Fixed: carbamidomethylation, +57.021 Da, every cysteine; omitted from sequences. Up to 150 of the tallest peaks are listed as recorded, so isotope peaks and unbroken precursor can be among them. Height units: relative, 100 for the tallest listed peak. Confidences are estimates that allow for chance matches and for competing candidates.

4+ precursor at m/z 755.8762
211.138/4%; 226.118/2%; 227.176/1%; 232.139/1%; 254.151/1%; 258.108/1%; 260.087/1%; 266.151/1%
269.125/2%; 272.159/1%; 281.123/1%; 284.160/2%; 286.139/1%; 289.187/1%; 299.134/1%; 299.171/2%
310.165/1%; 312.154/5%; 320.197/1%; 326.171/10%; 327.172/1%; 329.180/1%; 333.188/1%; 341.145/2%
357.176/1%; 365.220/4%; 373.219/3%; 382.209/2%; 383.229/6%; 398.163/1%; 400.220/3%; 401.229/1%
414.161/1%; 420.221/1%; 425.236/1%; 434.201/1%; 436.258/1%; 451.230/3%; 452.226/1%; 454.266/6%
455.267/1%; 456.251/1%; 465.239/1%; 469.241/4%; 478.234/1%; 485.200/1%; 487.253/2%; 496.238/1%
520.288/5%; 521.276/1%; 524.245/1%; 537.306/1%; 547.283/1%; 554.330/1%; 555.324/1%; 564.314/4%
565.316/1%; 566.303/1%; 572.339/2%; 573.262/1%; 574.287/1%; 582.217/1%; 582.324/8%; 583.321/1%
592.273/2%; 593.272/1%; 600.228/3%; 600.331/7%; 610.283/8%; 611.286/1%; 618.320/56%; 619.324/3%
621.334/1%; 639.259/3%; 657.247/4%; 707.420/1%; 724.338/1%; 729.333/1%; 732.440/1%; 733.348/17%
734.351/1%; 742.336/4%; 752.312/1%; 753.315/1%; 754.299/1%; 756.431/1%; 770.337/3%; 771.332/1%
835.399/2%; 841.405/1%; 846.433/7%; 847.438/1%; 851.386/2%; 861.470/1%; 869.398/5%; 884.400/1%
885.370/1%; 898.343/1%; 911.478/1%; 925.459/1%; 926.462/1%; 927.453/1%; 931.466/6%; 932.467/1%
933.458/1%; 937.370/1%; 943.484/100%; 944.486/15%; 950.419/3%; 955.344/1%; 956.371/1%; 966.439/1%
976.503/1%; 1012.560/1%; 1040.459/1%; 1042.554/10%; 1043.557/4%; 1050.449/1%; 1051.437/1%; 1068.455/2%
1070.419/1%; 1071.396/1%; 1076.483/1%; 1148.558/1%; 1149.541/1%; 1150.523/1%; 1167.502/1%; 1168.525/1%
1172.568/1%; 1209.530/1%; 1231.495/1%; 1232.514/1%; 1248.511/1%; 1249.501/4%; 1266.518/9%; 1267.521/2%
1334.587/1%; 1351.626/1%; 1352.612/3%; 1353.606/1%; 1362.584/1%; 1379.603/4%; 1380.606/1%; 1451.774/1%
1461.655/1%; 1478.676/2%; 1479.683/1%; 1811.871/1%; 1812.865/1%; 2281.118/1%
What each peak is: internal-PQ (226.118), b3-H2O (254.151), internal-DGS (260.087), b3 (272.159), internal-PSN-H2O (281.123), internal-DGI (286.139), internal-PSN (299.134), internal-VAQ (299.171), internal-PVD (312.154), internal-PLD (326.171), internal-PLD isotope (327.172), internal-QSI (329.180), y3 (333.188), internal-PQD (341.145), b4-H2O (382.209), b4 (400.220), internal-DPSN (414.161), y4 (420.221), internal-IPVD (425.236), b5-H2O (469.241), internal-PQDGS (485.200), b5 (487.253), internal-PVDPS (496.238), internal-PSNPQ (524.245), a6 (572.339), b6-H2O (582.324), internal-PQDGSD (600.228), b6 (600.331), internal-PVDPSN (610.283), internal-PVDPSN isotope (611.286), y6 (618.320), y6 isotope (619.324), y7 (733.348), y7 isotope (734.351), y8 (846.433), y8 isotope (847.438), b9 (911.478), y9 (943.484), y9 isotope (944.486), y10 (1042.554), y10 isotope (1043.557), y18 (1811.871), y18 isotope (1812.865)
Best hit: TVAQSIPVDPSNPQDGSDGIVPLDPTSGTR
Conf.: very likely
Mass error: +0.7 ppm; Explained intensity: 65%; Backbone bonds with an ion: 13 of 29; Species: Sordaria macrospora; Observed mass: 3019.476 Da

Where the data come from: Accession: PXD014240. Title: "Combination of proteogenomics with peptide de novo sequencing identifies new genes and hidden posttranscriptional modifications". This one is from Sordaria macrospora. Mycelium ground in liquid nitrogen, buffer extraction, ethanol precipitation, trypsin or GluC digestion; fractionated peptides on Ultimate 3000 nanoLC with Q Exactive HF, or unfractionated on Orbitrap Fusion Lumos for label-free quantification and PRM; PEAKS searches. Experimental condition: strain: R19027 (wild type); genotype: wild type; genome: PRJNA391581; material: mycelium; time: 7 days; medium: BMM liquid medium; method: trypsin digestion, pH 8. Protease for the digest: trypsin.